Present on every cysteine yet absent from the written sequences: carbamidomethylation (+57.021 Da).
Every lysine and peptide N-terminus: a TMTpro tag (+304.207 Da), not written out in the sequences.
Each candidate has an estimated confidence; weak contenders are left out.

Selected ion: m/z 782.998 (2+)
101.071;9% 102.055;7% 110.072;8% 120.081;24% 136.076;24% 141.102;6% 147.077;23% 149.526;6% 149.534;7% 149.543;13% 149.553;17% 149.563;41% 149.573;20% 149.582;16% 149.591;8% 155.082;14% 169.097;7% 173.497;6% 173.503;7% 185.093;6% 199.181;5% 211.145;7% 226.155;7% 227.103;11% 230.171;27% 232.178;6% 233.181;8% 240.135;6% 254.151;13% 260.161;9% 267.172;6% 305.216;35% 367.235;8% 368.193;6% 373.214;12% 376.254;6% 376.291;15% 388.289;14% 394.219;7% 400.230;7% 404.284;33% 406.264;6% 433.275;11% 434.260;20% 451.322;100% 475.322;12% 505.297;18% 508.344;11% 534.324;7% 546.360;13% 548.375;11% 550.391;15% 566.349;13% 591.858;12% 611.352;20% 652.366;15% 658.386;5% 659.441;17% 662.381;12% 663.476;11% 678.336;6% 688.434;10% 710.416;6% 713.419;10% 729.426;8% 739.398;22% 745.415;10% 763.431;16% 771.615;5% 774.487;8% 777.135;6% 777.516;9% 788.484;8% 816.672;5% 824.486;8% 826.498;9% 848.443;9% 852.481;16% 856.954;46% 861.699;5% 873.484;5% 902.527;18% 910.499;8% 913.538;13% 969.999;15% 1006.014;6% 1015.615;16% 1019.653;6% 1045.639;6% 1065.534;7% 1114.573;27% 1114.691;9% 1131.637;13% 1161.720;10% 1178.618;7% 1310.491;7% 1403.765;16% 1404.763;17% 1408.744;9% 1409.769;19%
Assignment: VAALQ[Deamidated]NLVK (prob. 98%)
Calculated mass: 1563.9845 Da | Explained intensity: 26% | Bonds covered: 8 of 8 | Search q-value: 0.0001 | Protein match: Importin subunit beta-1 (Kpnb1, P70168) | Location: 235-243 | Taxon: Mus musculus
Peak annotations: y1 at 451.322 | y2 at 550.391 | y3 at 663.476 | y4 at 777.516 | y6 at 1019.653 | y8 at 1161.720 | b1 at 404.284 | b2 at 475.322 | b3 at 546.360 | b4 at 659.441 | b5 at 788.484 | b6 at 902.527 | b7 at 1015.615 | b8 at 1114.691 | a1 at 376.291 | p-NH3^2+ at 774.487 | intact tag at 305.216

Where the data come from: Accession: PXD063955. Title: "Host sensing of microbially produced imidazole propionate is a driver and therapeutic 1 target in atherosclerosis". The sample was taken from Mus musculus. Protease: trypsin. The spectra come from Orbitrap Fusion, and fragmentation was by HCD.